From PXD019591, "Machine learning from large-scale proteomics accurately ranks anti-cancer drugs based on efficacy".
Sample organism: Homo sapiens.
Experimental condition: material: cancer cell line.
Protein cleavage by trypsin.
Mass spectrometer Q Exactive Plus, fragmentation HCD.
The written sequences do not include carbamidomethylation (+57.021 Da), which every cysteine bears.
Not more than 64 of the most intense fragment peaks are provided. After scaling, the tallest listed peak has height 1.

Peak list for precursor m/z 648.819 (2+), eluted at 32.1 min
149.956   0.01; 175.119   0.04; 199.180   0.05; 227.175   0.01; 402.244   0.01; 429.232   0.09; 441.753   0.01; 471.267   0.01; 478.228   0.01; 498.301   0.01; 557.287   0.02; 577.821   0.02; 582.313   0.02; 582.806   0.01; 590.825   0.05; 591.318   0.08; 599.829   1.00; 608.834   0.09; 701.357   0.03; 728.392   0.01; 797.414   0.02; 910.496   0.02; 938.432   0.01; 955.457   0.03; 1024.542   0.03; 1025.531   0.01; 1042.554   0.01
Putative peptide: LIDRTES(ph)LNR (0.98)
Modified residues: phosphorylation on S7 | Theoretical neutral mass: 1295.6235 Da | Matched intensity: 78% | Bond coverage: 5 of 9 | Source protein: Lymphocyte-specific protein 1 (LSP1, P33241) | Position in protein: 198-207 | Measured neutral mass: 1295.623 Da
Identified fragments: {"y1": 175.119, "y3": 402.244, "b2": 227.175, "b4": 498.301, "b6": 728.392, "y4-H3PO4": 471.267, "y6-H3PO4": 701.357, "y7-H3PO4^2+": 429.232, "b7-H3PO4": 797.414, "b8-H3PO4": 910.496, "b9-H3PO4": 1024.542, "a2": 199.180, "precursor-H3PO4^2+": 599.829}